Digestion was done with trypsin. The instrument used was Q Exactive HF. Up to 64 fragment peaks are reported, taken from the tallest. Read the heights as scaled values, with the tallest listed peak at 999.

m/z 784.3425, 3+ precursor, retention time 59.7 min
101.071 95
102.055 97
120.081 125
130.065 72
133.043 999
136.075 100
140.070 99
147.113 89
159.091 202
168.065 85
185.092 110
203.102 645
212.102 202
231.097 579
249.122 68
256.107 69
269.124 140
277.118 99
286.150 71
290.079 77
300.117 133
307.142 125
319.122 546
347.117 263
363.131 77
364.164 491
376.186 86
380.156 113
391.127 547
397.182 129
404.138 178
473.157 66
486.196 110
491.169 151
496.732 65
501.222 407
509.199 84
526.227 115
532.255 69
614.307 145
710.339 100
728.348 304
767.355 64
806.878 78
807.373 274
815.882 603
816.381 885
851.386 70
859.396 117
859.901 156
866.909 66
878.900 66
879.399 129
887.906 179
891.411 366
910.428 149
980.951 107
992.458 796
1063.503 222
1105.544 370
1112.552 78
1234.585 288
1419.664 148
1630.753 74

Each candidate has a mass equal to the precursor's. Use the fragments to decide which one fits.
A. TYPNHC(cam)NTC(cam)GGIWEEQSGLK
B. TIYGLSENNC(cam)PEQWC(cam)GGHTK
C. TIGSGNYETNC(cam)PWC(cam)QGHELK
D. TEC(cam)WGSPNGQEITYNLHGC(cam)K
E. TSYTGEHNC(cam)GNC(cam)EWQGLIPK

D fits best. How many b and y ions does each candidate match? 2 for A, 2 for B, 1 for C, 21 for D and 1 for E.

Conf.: confident
Peak annotations: 101.071 is immonium Q | 102.055 is immonium E | 133.043 is immonium C(cam) | 136.075 is immonium Y | 147.113 is y1+ | 159.091 is immonium W | 185.092 is internal SP | 203.102 is a2+ | 212.102 is internal PN | 231.097 is b2+ | 269.124 is internal PNG | 290.079 is internal EC(cam) | 307.142 is y2+ | 319.122 is internal C(cam)W-CO | 347.117 is internal C(cam)W | 363.131 is a3+ | 364.164 is y3+ | 391.127 is b3+ | 397.182 is internal PNGQ | 404.138 is internal C(cam)WG | 491.169 is internal C(cam)WGS | 496.732 is y8++ | 501.222 is y4+ | 526.227 is internal PNGQE | 614.307 is y5+ | 710.339 is y12++ | 728.348 is y6+ | 767.355 is y13++ | 806.878 is y14-H2O++ | 807.373 is y14-NH3++ | 815.882 is y14++ | 816.381 is y14++ isotope | 859.396 is y15++ | 859.901 is y15++ isotope | 878.900 is y16-H2O++ | 879.399 is y16-NH3++ | 887.906 is y16++ | 891.411 is y7+ | 980.951 is y17++ | 992.458 is y8+ | 1105.544 is y9+ | 1234.585 is y10+ | 1419.664 is y12+ | 1630.753 is y14+